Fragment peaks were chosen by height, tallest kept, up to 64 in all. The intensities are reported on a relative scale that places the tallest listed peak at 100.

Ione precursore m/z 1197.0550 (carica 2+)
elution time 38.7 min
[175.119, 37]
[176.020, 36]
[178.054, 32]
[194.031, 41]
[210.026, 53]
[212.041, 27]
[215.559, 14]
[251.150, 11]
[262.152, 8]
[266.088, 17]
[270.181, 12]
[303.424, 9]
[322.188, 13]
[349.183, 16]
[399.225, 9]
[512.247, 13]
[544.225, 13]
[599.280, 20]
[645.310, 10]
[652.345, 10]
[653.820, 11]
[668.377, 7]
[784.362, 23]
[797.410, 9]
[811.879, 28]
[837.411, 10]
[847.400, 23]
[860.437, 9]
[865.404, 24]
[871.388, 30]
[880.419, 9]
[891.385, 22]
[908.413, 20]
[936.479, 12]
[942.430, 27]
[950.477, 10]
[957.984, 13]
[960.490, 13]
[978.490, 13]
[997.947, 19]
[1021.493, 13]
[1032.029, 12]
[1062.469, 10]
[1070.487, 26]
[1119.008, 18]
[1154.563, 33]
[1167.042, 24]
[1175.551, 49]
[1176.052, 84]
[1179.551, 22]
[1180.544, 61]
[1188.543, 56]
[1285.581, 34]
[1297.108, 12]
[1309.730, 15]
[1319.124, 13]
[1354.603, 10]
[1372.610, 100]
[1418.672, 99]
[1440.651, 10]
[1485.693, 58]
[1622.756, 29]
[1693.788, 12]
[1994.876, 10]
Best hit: (carb)-LLEGEDAHLSSQQASGQSYSSR, probability 75%
Precursor neutral mass: 2392.095 Da
Ions assigned:
* 175.119 = y_1
* 251.150 = int. HL
* 262.152 = y_2
* 270.181 = b_2
* 322.188 = int. AHL
* 349.183 = y_3
* 399.225 = b_3
* 512.247 = y_4
* 599.280 = y_5
* 784.362 = y_7
* 811.879 = y_15(2+)
* 847.400 = y_16(2+)
* 871.388 = y_8
* 880.419 = a_8
* 908.413 = b_8
* 942.430 = y_9
* 997.947 = y_19(2+)
* 1021.493 = b_9
* 1062.469 = y_20(2+)
* 1070.487 = y_10
* 1119.008 = y_21(2+)
* 1180.544 = y_11-18
* 1188.543 = p-17(2+)
* 1285.581 = y_12
* 1354.603 = y_13-18
* 1372.610 = y_13
* 1485.693 = y_14
* 1622.756 = y_15
* 1693.788 = y_16
* 1994.876 = y_19

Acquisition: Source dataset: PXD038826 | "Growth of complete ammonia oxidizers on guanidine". Sample: Candidatus Nitrospira inopinata. Proteins were subjected to digestion with trypsin. Acquired on Q Exactive HF with HCD.